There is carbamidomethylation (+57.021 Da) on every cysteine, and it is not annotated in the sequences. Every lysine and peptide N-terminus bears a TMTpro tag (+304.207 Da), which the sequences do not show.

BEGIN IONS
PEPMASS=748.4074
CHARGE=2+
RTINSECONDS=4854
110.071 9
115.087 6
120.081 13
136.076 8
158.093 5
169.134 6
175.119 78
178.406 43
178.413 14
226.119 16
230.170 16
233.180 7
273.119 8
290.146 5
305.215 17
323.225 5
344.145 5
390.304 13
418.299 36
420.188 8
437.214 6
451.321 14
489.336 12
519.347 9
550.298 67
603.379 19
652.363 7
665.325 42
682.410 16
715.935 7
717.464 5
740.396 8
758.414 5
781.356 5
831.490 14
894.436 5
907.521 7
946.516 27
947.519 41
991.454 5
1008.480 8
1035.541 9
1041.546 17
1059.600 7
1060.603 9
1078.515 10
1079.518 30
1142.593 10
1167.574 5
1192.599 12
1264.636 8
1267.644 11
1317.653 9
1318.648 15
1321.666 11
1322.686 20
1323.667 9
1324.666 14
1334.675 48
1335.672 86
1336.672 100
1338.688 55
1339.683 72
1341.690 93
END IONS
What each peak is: 175.119 -> y1+ +R; 290.146 -> y2+ +D; 437.214 -> y3+ +F; 550.298 -> y4+ +L; 665.325 -> y5+ +D; 1078.515 -> y9+; 418.299 -> b1+ +L; 489.336 -> b2+ +A; 603.379 -> b3+ +N; 831.490 -> b5+ +ID; 946.516 -> b6+ +D; 1059.600 -> b7+ +L; 158.093 -> y1-NH3+; 273.119 -> y2-NH3+; 420.188 -> y3-NH3+; 390.304 -> a1+; 344.145 -> int. IDD; 120.081 -> immonium F; 305.215 -> tag ion; 1060.603 -> b7+ M+1
Best candidate: LANIDDLFDR
How sure: high
Theoretical neutral mass: 1494.8003 Da
Error: -0.0 ppm
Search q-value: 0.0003
From protein: Glycogenin-1 (GYG1, P46976)
Protein positions: 108-117
Organism: Homo sapiens
Measured neutral mass: 1494.800 Da

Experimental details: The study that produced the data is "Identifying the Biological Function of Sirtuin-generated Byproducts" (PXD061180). The sample originates from Homo sapiens. Cleaved with trypsin. MS instrument: Orbitrap Fusion Lumos | fragmentation: HCD.